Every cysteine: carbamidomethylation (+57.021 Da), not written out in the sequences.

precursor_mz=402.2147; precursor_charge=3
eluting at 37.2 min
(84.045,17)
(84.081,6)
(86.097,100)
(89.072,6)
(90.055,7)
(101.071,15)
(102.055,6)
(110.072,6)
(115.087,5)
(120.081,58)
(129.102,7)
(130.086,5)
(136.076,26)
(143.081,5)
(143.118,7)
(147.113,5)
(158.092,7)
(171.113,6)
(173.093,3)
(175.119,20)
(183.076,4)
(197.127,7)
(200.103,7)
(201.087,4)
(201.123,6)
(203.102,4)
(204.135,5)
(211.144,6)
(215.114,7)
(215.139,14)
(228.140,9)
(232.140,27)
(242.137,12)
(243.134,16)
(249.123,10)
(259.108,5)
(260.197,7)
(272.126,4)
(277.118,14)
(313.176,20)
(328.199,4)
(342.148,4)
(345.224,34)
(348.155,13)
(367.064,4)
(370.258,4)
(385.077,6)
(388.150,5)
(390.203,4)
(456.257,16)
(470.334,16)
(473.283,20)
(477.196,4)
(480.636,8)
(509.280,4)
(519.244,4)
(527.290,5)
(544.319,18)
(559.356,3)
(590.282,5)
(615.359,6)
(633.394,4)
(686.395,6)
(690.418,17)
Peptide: LEFEAAAQLGR - 99%
Modified residues: none
Elemental formula: C53H85N15O17
Monoisotopic mass: 1203.6248 Da
Mass error: -2.1 ppm
Cleavages seen: 9 of 10
From protein: TIGR04551 family protein (MXAN_5931, Q1CZV5)
Taxon: Myxococcus xanthus
Residues whose order the peaks leave open: L1-E2
Ions assigned:
  175.119 y(1)+
  232.140 y(2)+
  345.224 y(3)+
  473.283 y(4)+
  544.319 y(5)+
  615.359 y(6)+
  686.395 y(7)+
  243.134 b(2)+
  390.203 b(3)+
  519.244 b(4)+
  590.282 b(5)+
  158.092 y(1)-NH3+
  215.114 y(2)-NH3+
  328.199 y(3)-NH3+
  456.257 y(4)-NH3+
  527.290 y(5)-NH3+
  215.139 a(2)+
  115.087 int AA-CO
  143.081 int AA
  143.118 int LG-CO
  171.113 int LG
  173.093 int EA-CO
  183.076 int EA-H2O
  200.103 int AQ
  201.087 int EA
  249.123 int EF-CO
  259.108 int EF-H2O
  272.126 int EAA
  277.118 int EF
  348.155 int FEA
  477.196 int EFEA
  84.045 imm(E-H2O)
  86.097 imm(L/I)
  101.071 imm(Q)
  102.055 imm(E)
  120.081 imm(F)

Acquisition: Species: Myxococcus xanthus DK 1622. Conditions of this sample: strain: DK1622 derivative. Proteins were proteolysed with trypsin. The instrument in this experiment was Q Exactive.